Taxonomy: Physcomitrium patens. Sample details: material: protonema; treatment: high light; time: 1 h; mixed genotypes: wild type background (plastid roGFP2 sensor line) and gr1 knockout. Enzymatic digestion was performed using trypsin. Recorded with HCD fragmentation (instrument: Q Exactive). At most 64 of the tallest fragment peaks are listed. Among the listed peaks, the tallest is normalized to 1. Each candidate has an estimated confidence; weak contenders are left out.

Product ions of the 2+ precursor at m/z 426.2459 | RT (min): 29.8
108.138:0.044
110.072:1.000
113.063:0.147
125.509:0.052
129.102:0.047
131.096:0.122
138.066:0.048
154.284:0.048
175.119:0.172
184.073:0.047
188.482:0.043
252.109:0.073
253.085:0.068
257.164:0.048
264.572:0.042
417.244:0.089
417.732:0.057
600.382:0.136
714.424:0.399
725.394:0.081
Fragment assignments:
y1	175.12
y5	600.38
y6	714.42
b2	252.11
y2-NH3	257.16
precursor-H2O++	417.24
precursor-NH3++	417.73
immonium H	110.07
Candidate: HNNLVVR
Match probability: 90%
Alternative assignments: nothing close
Mods: none
Share of listed intensity explained: 71%
Bonds covered: 3 of 6
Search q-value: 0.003
Residues whose order the peaks leave open: N3-V6